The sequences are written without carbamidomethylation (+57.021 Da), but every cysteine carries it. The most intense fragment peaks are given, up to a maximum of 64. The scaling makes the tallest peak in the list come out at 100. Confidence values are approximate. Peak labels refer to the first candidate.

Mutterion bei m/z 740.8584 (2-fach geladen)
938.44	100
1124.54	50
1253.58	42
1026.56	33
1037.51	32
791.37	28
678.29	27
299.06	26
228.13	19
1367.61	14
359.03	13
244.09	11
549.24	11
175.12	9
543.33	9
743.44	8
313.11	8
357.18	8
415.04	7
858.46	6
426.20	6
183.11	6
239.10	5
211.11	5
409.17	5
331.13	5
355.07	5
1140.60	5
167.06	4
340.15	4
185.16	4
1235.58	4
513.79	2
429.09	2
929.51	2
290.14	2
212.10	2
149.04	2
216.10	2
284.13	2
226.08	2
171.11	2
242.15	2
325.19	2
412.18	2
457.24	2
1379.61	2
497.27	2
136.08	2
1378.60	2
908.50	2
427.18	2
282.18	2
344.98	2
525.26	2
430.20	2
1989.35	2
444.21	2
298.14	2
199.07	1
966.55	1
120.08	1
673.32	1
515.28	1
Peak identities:
120.08 → imm F
175.12 → y1
211.11 → b2-NH3
216.10 → NE-CO internal
226.08 → NE-H2O internal
228.13 → b2
244.09 → NE internal
290.14 → y2
313.11 → NES-H2O internal
331.13 → NES internal
340.15 → b3-NH3
357.18 → b3
426.20 → b4-H2O
427.18 → b4-NH3
430.20 → NESV internal
444.21 → b4
525.26 → b5-H2O
549.24 → y4
673.32 → b6-NH3
678.29 → y5
791.37 → y6
938.44 → y7
1037.51 → y8
1124.54 → y9
1235.58 → y10-H2O
1253.58 → y10
1367.61 → y11
Plausible peptides:
1. INESVFIECVDR: near certain
Modified residues: only the fixed ones; Mass error: -0.4 ppm; Explained intensity: 69%; Backbone bonds with an ion: 10 of 11; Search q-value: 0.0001; Taxon: Trichoplusia ni; Order not shown by the fragments: C9-V10

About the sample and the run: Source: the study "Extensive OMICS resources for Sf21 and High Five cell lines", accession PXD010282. Species in the dataset: Spodoptera frugiperda and Trichoplusia ni. Sample details: strain: High Five; material: cells; extract: tryptic peptides, high pH reversed-phase prefractionated; method: MaxQuant Andromeda peak list, HCD FTMS. Proteolysis: trypsin. These are deconvoluted peaks, so an ion of higher charge, the precursor included, can appear at its 1+ m/z.